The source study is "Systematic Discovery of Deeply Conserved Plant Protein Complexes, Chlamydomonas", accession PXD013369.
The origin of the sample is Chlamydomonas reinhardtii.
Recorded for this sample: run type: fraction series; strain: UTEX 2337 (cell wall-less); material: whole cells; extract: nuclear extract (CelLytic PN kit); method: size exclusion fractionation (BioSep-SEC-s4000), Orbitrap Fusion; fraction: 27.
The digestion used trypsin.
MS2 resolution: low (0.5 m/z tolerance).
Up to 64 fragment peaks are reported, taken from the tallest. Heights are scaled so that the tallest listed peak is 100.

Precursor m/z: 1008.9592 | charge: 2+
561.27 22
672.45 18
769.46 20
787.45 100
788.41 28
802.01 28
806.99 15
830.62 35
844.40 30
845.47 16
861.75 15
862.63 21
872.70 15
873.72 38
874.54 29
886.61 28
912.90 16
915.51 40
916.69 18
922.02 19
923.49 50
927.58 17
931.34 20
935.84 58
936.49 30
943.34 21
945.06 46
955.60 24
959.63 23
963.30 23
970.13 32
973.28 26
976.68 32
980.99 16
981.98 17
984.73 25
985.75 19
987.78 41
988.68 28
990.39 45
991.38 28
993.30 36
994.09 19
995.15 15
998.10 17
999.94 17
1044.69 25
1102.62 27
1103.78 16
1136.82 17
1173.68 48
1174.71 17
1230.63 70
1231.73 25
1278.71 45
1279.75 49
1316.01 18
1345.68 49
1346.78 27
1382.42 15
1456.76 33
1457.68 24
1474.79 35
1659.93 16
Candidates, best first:
* GNWGKEGDEEKPEGEEVK, very high, 99%
Modified residues: none
Calculated mass: 2015.9072 Da
Backbone bonds with an ion: 11 of 17
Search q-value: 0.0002
From protein: Hyaluronan/mRNA-binding protein domain-containing protein (CHLRE_09g393358v5, A8J087)
Residues: 151-168
Organism: Chlamydomonas reinhardtii
Precursor neutral mass: 2015.904 Da
Order not fixed by the main ion series: G1-N2, G7-D8, P12-E13, G14-E16, V17-K18
Ions assigned: 561.27 (y_5), 787.45 (y_7 +PE), 915.51 (y_8 +K), 1044.69 (y_9 +E), 1173.68 (y_10 +E), 1345.68 (y_12 +GD), 1474.79 (y_13 +E), 802.01 (y_14^2+ +K), 1659.93 (y_15 +G), 830.62 (y_15^2+), 923.49 (y_16^2+ +W), 672.45 (b_6), 844.40 (b_8 +GD), 1102.62 (b_10 +EE), 1230.63 (b_11 +K), 1456.76 (b_13 +PE), 886.61 (b_16^2+ +GEE), 769.46 (y_7-18), 999.94 (p-18^2+), 788.41 (y_7 iso1), 845.47 (b_8 iso1), 916.69 (y_8 iso1), 1103.78 (b_10 iso1), 1174.71 (y_10 iso1), 1231.73 (b_11 iso1), 1346.78 (y_12 iso1)